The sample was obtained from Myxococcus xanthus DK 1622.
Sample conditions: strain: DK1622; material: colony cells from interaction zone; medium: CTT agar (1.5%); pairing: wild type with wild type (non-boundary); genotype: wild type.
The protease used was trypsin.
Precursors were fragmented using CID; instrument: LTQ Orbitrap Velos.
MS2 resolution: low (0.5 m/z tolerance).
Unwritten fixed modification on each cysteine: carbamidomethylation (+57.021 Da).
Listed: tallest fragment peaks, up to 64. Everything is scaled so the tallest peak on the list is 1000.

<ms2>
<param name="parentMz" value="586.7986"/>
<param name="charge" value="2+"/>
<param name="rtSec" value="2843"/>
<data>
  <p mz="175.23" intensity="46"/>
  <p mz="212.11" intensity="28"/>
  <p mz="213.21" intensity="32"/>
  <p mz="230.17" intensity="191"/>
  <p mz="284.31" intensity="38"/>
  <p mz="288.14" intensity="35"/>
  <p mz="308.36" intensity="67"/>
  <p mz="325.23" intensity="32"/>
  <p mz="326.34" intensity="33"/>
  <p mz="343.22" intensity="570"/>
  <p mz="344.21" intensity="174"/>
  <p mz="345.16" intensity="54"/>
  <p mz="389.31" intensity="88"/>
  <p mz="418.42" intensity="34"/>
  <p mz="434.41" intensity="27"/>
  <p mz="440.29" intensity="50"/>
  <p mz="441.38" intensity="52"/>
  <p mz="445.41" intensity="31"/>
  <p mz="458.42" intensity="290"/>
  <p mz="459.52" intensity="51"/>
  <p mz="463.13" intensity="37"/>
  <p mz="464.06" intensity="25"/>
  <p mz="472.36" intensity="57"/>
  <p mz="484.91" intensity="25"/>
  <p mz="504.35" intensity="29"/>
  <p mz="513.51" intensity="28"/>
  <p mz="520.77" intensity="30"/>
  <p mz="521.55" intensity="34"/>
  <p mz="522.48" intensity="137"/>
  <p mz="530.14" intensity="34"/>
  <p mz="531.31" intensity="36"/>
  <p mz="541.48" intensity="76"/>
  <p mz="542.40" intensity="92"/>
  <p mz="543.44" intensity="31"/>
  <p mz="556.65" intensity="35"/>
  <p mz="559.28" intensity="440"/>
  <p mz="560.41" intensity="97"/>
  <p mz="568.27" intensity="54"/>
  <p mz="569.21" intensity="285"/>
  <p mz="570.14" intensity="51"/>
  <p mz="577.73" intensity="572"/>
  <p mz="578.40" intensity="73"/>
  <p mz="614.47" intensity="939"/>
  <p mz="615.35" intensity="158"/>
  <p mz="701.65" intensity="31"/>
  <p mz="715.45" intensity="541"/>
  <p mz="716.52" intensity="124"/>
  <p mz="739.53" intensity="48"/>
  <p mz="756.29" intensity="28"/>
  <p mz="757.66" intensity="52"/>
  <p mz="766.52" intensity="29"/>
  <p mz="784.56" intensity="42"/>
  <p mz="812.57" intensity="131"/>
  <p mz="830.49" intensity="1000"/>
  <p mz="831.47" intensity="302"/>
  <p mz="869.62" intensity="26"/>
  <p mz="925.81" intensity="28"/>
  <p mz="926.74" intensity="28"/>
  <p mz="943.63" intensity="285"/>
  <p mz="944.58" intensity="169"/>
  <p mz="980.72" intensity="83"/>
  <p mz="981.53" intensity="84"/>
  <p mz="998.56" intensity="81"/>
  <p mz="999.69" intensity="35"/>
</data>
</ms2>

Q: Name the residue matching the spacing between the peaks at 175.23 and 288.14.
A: A difference of 112.91 is observed; it matches leucine or isoleucine (L/I), residue mass 113.08.

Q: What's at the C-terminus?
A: Arginine, written R.

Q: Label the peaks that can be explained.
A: y7 at 830.49; y5 at 614.47; precursor-H2O++ at 577.73; b3 at 343.22; y6 at 715.45; b5 at 559.28; y7 M+1 at 831.47; b4 at 458.42; y8 at 943.63; b2 at 230.17; y8 M+1 at 944.58; y5 M+1 at 615.35; y7-H2O at 812.57; y6 M+1 at 716.52; b5 M+1 at 560.41; y3 at 389.31; b9-NH3 at 981.53; b9 at 998.56; y8++ at 472.36; b4 M+1 at 459.52; b4-H2O at 440.29; y1 at 175.23; a5 at 531.31; b9 M+1 at 999.69; y2 at 288.14; b3-NH3 at 326.34; b2-NH3 at 213.21; b3-H2O at 325.23; b2-H2O at 212.11

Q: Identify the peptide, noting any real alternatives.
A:
- NDLDTPQTIR, 99%

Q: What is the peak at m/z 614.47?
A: m/z 614.47, ion y5, the last 5 residues (PQTIR), charge 1+.

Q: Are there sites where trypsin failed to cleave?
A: It has none.

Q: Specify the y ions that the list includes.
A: y1, y2, y3, y5, y6, y7 and y8.

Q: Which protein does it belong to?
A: TIGR04551 family protein (MXAN_5931, Q1CZV5), residues 655 to 664.